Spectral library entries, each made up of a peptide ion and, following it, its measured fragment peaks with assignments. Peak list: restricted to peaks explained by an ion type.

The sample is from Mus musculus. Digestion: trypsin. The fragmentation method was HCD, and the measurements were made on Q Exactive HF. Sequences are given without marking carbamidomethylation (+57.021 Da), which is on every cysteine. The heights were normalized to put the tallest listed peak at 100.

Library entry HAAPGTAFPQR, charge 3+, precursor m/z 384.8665
• 120.081 (100) [immonium F]
• 158.092 (9) [y1-NH3]
• 175.118 (60) [y1]
• 181.107 (6) [a2]
• 200.618 (16) [y3(2+)]
• 209.103 (35) [b2]
• 226.117 (13) [internal-PQ]
• 262.129 (24) [b3-H2O]
• 280.139 (32) [b3]
• 286.148 (9) [y2-NH3]
• 303.178 (13) [y2]
• 383.202 (13) [y3-NH3]
• 400.229 (88) [y3]
• 434.214 (13) [b5]
• 517.251 (17) [b6-H2O]
• 535.262 (9) [b6]
• 547.297 (21) [y4]
• 588.285 (8) [b7-H2O]
• 606.298 (8) [b7]
• 618.330 (9) [y5]
Confidence in the match: very high